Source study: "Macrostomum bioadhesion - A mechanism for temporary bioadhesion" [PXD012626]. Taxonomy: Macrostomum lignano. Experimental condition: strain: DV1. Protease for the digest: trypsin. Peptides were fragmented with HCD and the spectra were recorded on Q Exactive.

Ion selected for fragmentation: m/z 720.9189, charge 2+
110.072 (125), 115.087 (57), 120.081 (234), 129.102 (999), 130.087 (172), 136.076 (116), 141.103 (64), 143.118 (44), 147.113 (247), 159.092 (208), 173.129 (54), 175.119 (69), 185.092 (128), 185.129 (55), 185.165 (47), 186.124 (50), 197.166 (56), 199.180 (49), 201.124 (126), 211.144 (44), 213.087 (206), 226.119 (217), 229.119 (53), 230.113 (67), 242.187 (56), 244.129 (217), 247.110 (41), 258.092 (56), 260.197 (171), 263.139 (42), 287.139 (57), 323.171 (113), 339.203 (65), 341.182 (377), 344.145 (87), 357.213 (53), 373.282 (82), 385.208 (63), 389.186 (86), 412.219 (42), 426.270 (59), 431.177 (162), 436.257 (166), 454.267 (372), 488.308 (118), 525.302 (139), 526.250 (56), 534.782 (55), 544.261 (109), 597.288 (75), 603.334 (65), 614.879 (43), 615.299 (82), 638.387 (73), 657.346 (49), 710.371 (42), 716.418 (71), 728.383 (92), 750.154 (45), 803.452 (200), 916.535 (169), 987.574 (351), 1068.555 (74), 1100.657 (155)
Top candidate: PDKIALSLDDIIK
How sure: 99%
Calculated mass: 1439.8235 Da; Explained intensity: 69%; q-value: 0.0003; Protein match: RRM domain-containing protein (BOX15_Mlig001018g11, A0A267GLZ9); Neutral mass: 1439.823 Da; Stretches of unproven order: P1-D2
Peak annotations: 147.11 = y1 +K; 260.20 = y2 +I; 373.28 = y3 +I; 488.31 = y4 +D; 603.33 = y5 +D; 716.42 = y6 +L; 803.45 = y7 +S; 916.54 = y8 +L; 987.57 = y9 +A; 1100.66 = y10 +I; 614.88 = y11 2+ +K; 213.09 = b2 +PD; 341.18 = b3 +K; 454.27 = b4 +I; 525.30 = b5 +A; 638.39 = b6 +L; 1068.56 = b10; 534.78 = b10 2+; 129.10 = y1-H2O; 130.09 = y1-NH3; 242.19 = y2-H2O; 323.17 = b3-H2O; 436.26 = b4-H2O; 185.09 = a2; 426.27 = a4; 173.13 = int(LS-CO); 185.13 = int(IA); 201.12 = int(LS); 229.12 = int(LD); 244.13 = int(DK); 344.15 = int(LDD); 357.21 = int(DKI); 431.18 = int(SLDD)